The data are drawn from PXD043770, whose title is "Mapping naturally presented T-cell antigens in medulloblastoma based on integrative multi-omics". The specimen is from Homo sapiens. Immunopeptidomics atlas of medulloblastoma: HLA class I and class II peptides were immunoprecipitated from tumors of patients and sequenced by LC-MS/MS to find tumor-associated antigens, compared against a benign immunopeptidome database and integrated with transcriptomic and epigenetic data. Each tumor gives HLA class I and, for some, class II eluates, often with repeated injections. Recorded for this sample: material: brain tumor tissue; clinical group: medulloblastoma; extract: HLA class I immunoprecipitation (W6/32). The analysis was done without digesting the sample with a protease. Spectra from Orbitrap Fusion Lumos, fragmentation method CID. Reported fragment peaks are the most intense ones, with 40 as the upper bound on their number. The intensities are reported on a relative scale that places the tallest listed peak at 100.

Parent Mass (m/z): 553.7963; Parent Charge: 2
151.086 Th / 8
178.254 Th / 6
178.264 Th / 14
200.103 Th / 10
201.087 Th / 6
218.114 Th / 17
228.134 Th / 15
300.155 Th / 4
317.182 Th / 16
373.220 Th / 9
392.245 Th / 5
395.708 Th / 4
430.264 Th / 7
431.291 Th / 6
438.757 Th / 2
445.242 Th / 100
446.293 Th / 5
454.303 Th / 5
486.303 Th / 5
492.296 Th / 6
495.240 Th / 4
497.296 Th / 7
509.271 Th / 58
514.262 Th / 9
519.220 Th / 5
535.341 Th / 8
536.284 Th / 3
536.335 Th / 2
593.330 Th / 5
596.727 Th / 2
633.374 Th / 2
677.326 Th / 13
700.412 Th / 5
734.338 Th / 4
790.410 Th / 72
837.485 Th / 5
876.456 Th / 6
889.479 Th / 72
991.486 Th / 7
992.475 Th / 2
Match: REEVYIVQA - 99%
Elemental formula: C49H79N13O16
Cleavages seen: 5 of 8
Observed mass: 1105.578 Da
Identified fragments: 445.242 (b7(2+)); 790.410 (b6); 889.479 (b7); 509.271 (b8(2+)); 218.114 (y2); 317.182 (y3); 228.134 (int VQ); 677.326 (b5); 200.103 (y2-H2O); 514.262 (b4); 430.264 (y4); 201.087 (y2-NH3); 593.330 (y5); 395.708 (b6(2+)); 300.155 (y3-NH3)